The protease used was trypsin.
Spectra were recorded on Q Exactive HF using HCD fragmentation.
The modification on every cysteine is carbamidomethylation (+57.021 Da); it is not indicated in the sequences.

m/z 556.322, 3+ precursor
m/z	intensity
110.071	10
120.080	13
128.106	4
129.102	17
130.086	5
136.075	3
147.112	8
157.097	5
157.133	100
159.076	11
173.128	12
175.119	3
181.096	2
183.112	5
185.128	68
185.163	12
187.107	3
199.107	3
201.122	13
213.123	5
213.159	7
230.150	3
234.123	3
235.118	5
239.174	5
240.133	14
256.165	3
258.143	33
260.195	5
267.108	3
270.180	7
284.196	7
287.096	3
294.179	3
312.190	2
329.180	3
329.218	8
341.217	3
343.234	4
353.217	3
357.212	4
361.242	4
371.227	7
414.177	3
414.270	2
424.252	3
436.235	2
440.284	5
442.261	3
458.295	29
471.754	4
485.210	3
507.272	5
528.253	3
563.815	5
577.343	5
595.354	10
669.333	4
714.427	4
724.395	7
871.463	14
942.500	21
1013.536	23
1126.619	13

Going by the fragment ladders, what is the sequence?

Neutral precursor mass: 1665.944 Da, from m/z 556.322 at charge 3+.

y-ion ladder, read starting at the C-terminus, from H2O plus a proton (19.018):
y1 147.112: +128.094 = K
y2 260.195: +113.083 = L/I
y3 361.242: +101.047 = T
y4 458.295: +97.053 = P
y5 595.354: +137.059 = H
y6 724.395: +129.041 = E
y7 871.463: +147.068 = F
y8 942.500: +71.037 = A
y9 1013.536: +71.036 = A
y10 1126.619: +113.083 = L/I
Last y -> MH+ (whole peptide): 540.33 = an unassigned stretch

b series (read from the N-terminus; start 1.007, a proton):
b2 185.128: +184.121 = maybe A + L/I; order not shown
b3 284.196: +99.068 = V
b5 442.261: +158.065 = maybe A + S, or G + T; order not shown

b 442.261 plus y 1126.619 differs from the neutral mass plus two protons by 99.08 = V

From these steps alone: {184.121}V{158.065}VLAAFEHPTLK. L is written for L/I.

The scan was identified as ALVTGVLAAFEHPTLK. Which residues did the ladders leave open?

184.121 Da is AL, whose residues add up to 184.121.
158.065 Da is TG, whose residues add up to 158.069.
Total: 1665.945 Da calculated, 1665.944 Da from the precursor.

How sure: high
Annotation:
110.071  immonium H
120.080  immonium F
129.102  y1-H2O
130.086  y1-NH3
147.112  y1
157.097  GV internal
157.133  a2
159.076  TG internal
173.128  VT-CO internal
181.096  PT-H2O internal
183.112  VT-H2O internal
185.128  b2
185.163  LV-CO internal
199.107  PT internal
201.122  VT internal
213.159  LV internal
235.118  HP internal
240.133  VTG-H2O internal
256.165  LAA internal
258.143  VTG internal
260.195  y2
267.108  EH internal
270.180  GVL internal
284.196  b3
294.179  PTL-H2O internal
312.190  PTL internal
341.217  GVLA internal
343.234  y3-H2O
357.212  VTGV internal
361.242  y3
371.227  LVTG internal
414.177  FEH internal
414.270  a5
424.252  b5-H2O
436.235  y7(2+)
440.284  y4-H2O
442.261  b5
458.295  y4
471.754  y8(2+)
485.210  AFEH internal
507.272  y9(2+)
563.815  y10(2+)
577.343  y5-H2O
595.354  y5
724.395  y6
871.463  y7
942.500  y8
1013.536  y9
1126.619  y10